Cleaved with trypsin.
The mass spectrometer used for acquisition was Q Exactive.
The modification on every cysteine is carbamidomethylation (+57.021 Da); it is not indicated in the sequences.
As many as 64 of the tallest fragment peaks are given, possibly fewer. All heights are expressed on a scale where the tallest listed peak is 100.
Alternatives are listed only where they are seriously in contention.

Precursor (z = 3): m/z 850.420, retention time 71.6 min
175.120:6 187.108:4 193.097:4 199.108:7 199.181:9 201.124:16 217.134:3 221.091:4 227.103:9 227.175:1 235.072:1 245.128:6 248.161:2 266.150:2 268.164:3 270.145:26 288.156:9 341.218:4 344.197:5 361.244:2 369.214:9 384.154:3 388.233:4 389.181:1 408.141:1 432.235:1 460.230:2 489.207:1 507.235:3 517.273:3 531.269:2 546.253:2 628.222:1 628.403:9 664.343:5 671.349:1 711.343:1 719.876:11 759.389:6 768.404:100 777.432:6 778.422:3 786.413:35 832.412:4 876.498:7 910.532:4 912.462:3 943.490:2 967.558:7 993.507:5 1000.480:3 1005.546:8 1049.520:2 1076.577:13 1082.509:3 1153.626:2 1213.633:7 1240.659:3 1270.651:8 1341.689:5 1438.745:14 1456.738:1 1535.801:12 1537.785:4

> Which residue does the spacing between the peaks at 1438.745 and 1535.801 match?
The spacing of 97.056 matches proline (P), whose residue mass is 97.053.

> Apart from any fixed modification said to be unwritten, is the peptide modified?
Nope.

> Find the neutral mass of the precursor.
The neutral mass is 2548.238 Da, from (m/z − 1.00728) × 3.

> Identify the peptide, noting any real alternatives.
SLSVYGYEDPPAGHAEVLFENVR 90%

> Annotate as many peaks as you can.
175.120 y(1); 388.233 y(3); 517.273 y(4); 664.343 y(5); 777.432 y(6); 876.498 y(7); 1005.546 y(8); 1076.577 y(9); 1213.633 y(10); 1270.651 y(11); 1341.689 y(12); 671.349 y(12)^2+; 1438.745 y(13); 719.876 y(13)^2+; 1535.801 y(14); 768.404 y(14)^2+; 1000.480 y(18)^2+; 201.124 b(2); 288.156 b(3); 270.145 b(3)-H2O; 369.214 b(4)-H2O; 187.108 int(SV); 193.097 int(YG-CO); 221.091 int(YG); 266.150 int(PPA); 384.154 int(YGY); 408.141 int(YED); 460.230 int(PPAGH); 531.269 int(PPAGHA)
Another precursor seems to contribute: IIPEFDSPGHSESWGPANPGLLTK, 3+, precursor 850.43. Ions: 227.175 b(2); 248.161 y(2); 361.244 y(3); 628.403 y(6); 910.532 y(9); 967.558 y(10); 1456.738 y(14)